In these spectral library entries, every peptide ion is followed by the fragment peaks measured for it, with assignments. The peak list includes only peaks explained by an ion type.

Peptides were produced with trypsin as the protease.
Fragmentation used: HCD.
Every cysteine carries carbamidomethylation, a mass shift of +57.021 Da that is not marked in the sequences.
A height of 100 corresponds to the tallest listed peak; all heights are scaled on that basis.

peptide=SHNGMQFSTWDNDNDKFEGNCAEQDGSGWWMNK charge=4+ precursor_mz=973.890
159.091 100 imm. W
225.098 38 b2
244.128 16 y2-17
261.155 56 y2
339.140 10 b3
392.195 49 y3
396.162 16 b4
527.198 15 b5
578.274 53 y4
604.762 10 y10(2+)
605.262 12 y10(2+)+i
655.260 28 b6
764.354 13 y5
802.327 18 b7
821.374 31 y6
828.988 11 b21(3+)
829.320 18 b21(3+)+i
871.349 9 b8-18
889.358 8 b8
895.681 13 b23(3+)
896.012 24 b23(3+)+i
908.406 13 y7
938.376 8 b24(3+)
965.429 39 y8
969.390 11 precursor-18(4+)
969.633 39 precursor-17(4+)
969.881 29 precursor-17(4+)+i
976.707 10 b25(3+)
977.046 25 b25(3+)+i
990.402 15 b9
1077.427 20 b18(2+)
1080.447 38 y9
1191.494 14 y10-17
1208.510 25 y10
1242.979 7 b21(2+)
1244.485 9 y21(2+)
1278.500 10 b22(2+)
1291.522 7 b11
1292.521 8 y22-18(2+)
1337.548 22 y11
1343.021 14 b23(2+)
1408.584 10 y12
Certainty: 99%

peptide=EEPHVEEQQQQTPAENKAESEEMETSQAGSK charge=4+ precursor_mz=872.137
169.097 9 int(PA)
207.124 7 int(PH-28)
231.097 12 a2
234.144 9 y2
235.119 24 int(PH)
241.082 10 b2-18
257.124 16 int(QQ)
259.092 13 b2
291.166 19 y3
298.140 9 int(PAE)
362.203 20 y4
412.182 6 int(PAEN)
463.230 7 int(EPHV)
473.234 6 y5-17
475.193 9 b4-18
490.261 9 y5
493.203 9 b4
540.277 6 int(PAENK)
553.742 9 b9(2+)
564.279 6 a5
574.262 9 b5-18
577.292 23 y6
592.272 22 b5
608.766 6 b10-18(2+)
611.316 6 int(PAENKA)
617.770 19 b10(2+)
673.286 11 b11-17(2+)
674.968 14 y19(3+)
678.341 32 y7
681.798 19 b11(2+)
703.303 15 b6-18
720.330 8 int(PHVEEQ)
721.317 10 b6
723.316 18 b12-18(2+)
732.322 46 b12(2+)
807.382 31 y8
832.344 12 b7-18
850.032 7 b22(3+)
850.365 19 b22(3+)+i
863.380 15 y16(2+)
867.633 30 precursor-18(4+)
867.883 64 precursor-17(4+)
868.133 63 precursor-17(4+)+i
936.735 8 b24(3+)
938.424 25 y9
960.408 13 b8-18
963.423 6 y18(2+)
978.415 18 b8
1002.946 7 y19-18(2+)
1003.443 12 y19-17(2+)
1011.948 100 y19(2+)
1062.473 32 y20(2+)
1067.465 12 y10
1088.468 6 b9-18
1106.473 19 b9
1117.994 10 y21-17(2+)
1126.503 15 y21(2+)
1190.535 7 y22(2+)
1234.533 8 b10
1283.540 13 y12
1412.578 8 y13
1463.635 7 b12
1464.645 8 b12+i
1483.620 11 y14
Certainty: 99%